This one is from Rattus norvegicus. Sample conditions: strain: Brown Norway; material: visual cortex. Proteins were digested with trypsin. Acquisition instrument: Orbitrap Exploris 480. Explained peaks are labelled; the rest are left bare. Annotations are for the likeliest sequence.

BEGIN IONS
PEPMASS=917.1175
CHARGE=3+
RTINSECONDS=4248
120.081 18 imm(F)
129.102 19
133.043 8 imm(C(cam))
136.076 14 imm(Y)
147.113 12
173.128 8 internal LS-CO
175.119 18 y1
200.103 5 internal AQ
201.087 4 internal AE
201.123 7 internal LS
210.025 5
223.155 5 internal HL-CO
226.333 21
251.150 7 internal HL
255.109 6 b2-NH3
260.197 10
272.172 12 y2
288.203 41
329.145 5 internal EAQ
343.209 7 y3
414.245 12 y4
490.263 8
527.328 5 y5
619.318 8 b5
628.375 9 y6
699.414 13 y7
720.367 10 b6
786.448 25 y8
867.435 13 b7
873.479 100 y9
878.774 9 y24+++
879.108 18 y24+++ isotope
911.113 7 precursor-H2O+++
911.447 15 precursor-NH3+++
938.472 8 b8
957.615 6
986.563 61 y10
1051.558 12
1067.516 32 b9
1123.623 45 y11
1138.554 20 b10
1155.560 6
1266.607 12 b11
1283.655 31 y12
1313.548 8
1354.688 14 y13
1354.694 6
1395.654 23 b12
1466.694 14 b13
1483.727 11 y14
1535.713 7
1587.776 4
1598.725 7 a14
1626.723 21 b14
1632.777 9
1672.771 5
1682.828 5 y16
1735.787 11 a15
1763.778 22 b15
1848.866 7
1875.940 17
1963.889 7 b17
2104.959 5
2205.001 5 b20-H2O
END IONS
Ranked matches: {"DRYALTFAEAQEAC[+57.0215]HLSSATIAAPR": 0.99}
Modifications: carbamidomethylation on C14; Formula: C118H185N35O39S; Theoretical neutral mass: 2748.3290 Da; Mass error: +0.6 ppm; Cleavages seen: 21 of 24; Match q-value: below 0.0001; Protein: Neurocan core protein (Ncan, P55067); Location: 168-192; Protein's organism: Rattus norvegicus; Neutral mass: 2748.331 Da; Order taken from the database: R2-L5